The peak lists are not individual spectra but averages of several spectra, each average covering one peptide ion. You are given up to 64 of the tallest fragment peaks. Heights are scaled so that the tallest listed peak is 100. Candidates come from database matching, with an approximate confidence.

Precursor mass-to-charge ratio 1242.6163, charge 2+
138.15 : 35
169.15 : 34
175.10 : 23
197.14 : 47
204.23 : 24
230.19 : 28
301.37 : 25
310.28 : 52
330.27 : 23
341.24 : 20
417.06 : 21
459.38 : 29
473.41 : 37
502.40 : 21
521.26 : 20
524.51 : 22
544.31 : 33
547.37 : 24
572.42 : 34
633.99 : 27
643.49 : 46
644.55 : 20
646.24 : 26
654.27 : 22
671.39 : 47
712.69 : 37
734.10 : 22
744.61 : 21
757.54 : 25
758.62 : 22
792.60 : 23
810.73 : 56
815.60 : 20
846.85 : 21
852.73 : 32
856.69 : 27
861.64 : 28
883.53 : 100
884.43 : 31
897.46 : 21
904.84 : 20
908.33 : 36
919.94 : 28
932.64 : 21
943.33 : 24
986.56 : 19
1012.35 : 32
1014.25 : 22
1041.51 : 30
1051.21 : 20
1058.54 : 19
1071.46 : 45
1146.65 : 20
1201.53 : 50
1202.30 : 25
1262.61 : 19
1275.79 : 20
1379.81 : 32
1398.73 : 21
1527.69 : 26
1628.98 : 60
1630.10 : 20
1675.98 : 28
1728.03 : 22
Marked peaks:
y8	883.53
y15	1628.98
b3	310.28
y6	671.39
b2	197.14
b6	643.49
b4	473.41
a2	169.15
b5	572.42
y9	1012.35
y8 isotope	884.43
b8	856.69
y14	1527.69
b7	757.54
y16	1728.03
y13	1398.73
y15 isotope	1630.10
b6 isotope	644.55
Candidates, best first:
1. PVIYVANVTESDLAEPDSNSHVK (confidence 99%)
Mods: none; Elemental formula: C108H170N28O39; Calculated monoisotopic mass: 2483.2180 Da; Intensity explained: 36%; Bond coverage: 12 of 22; Stretches of unproven order: P1-V2, S11-A14, P16-D17, S18-K23

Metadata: The sample was obtained from Zea mays. How were the ions fragmented? By HCD. Fragment m/z values are accurate only to about 0.5.